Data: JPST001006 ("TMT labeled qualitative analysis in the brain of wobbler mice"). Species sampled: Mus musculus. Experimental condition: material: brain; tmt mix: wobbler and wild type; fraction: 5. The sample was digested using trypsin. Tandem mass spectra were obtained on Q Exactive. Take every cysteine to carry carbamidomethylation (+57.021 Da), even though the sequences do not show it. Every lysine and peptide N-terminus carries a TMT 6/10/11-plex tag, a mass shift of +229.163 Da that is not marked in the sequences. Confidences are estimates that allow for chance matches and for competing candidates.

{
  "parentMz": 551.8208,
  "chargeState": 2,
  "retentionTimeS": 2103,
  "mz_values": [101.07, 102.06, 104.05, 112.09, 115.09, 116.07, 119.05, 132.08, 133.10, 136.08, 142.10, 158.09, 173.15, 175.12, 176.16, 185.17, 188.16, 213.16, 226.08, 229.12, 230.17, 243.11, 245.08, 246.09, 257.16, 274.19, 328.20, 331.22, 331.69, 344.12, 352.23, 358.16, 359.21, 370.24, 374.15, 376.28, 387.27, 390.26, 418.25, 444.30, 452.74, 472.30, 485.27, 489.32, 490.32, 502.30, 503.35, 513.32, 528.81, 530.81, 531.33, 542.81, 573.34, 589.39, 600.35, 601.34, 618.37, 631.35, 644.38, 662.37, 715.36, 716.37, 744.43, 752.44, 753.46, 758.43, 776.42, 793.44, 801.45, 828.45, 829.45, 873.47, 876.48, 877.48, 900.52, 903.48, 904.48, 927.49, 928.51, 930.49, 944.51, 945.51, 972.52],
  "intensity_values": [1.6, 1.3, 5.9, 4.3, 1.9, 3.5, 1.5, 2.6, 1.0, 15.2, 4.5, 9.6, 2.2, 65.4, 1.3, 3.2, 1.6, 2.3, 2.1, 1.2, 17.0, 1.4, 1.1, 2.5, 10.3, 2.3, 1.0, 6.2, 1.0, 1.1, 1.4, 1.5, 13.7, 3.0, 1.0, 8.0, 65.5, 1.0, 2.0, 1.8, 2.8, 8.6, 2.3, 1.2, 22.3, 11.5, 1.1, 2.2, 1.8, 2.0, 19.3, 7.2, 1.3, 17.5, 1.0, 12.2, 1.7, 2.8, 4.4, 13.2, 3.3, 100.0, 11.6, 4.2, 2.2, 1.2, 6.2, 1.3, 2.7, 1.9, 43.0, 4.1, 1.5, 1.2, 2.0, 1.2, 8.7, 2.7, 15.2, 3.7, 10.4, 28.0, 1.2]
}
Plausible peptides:
1. ELEDLVR (high)
Molecular formula: C45[13C]4H84N11[15N]O16; Monoisotopic mass: 1101.6233 Da; Explained intensity: 64%; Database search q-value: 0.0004; Protein: NAD-dependent protein deacetylase sirtuin-2 (Sirt2, Q8VDQ8); Species: Mus musculus; Measured neutral mass: 1101.627 Da; Order taken from the database: none
Explained peaks: Imm-E at 102.06, Imm-R-NH3 at 112.09, y1-NH3 at 158.09, y1 at 175.12, internal LV-CO at 185.17, internal LV at 213.16, internal DL at 229.12, intact tag at 230.17, internal ED at 245.08, y2-NH3 at 257.16, y2 at 274.19, a1 at 331.22, internal LED at 358.16, b1 at 359.21, y3-NH3 at 370.24, y3 at 387.27, a2 at 444.30, b2 at 472.30, y4-NH3 at 485.27, y4 at 502.30, prec-H2O++ at 542.81, a3 at 573.34, b3 at 601.34, y5 at 631.35, b4 at 716.37, y6 at 744.43, a5 at 801.45, b5 at 829.45, a6 at 900.52, b6 at 928.51